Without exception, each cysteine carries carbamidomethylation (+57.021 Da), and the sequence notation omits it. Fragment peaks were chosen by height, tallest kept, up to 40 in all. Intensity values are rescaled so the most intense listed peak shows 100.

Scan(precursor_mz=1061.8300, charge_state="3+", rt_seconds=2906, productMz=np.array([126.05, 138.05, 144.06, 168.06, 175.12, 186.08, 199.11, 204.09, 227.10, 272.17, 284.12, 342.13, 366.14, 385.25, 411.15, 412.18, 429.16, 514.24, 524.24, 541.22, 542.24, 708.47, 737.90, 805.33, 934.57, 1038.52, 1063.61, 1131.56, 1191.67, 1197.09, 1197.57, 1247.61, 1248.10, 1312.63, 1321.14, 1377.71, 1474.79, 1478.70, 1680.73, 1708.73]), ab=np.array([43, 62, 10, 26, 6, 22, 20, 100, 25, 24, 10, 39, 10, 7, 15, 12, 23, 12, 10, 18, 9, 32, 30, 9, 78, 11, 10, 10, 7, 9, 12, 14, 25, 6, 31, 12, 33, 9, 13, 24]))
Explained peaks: {"y1 +R": 175.12, "y2 +P": 272.17, "y3 +I": 385.25, "y6 +PIL": 708.47, "y8 +PE": 934.57, "y9 +E": 1063.61, "y10 +Q": 1191.67, "y13 +PGE": 1474.79, "y13^2": 737.90, "y18^2": 1038.52, "y20^2 +AD": 1131.56, "y21^2 +M": 1197.09, "y23^2 +FT": 1321.14, "y26^2 +DSI": 1478.70, "b2 +PE": 227.10, "b3 +D": 342.13, "b4 +S": 429.16, "b5 +I": 542.24, "b14^2": 805.33, "b15 +V": 1708.73, "y23-17^2": 1312.63, "b4-18": 411.15, "b5-18": 524.24, "a2": 199.11, "a5": 514.24, "a15": 1680.73, "PGE internal": 284.12, "PGEQ internal": 412.18, "PGEQE internal": 541.22}
Possible peptides:
1. PEDSIFTMADRGECVPGEQEPEPILIPR via the M+1 peak (confidence 0.90)
Calculated monoisotopic mass: 3181.5060 Da
Protein match: Protein AMBP (AMBP, P02760)
Position in protein: 175-202
Observed mass: 3182.468 Da (M+1 peak)
Order taken from the database: P1-E2, F6-T7, A9-D10, R11-C14, P16-E18, P21-E22, P23-L25

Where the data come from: Sampled organism(s): Homo sapiens. The study characterises the normal human urinary proteome and endogenous peptidome as a reference for biomarker discovery. Urine from six healthy individuals was separated by ultrafiltration into a protein fraction and an endogenous peptide fraction, which were each fractionated and analysed by LC-MS/MS in duplicate injections. Urine ultrafiltration separating proteins (retentate, digested) from endogenous peptides (filtrate); each fractionated into pooled fractions (3-5, 6, 7-9); LC-MS/MS on Q Exactive, duplicate injections. Recorded for this sample: material: urine; clinical group: healthy; extract: protein fraction (ultrafiltration retentate, digested); fraction: fraction 3-5; method: LC-MS/MS, Q Exactive. The fragments were produced by HCD.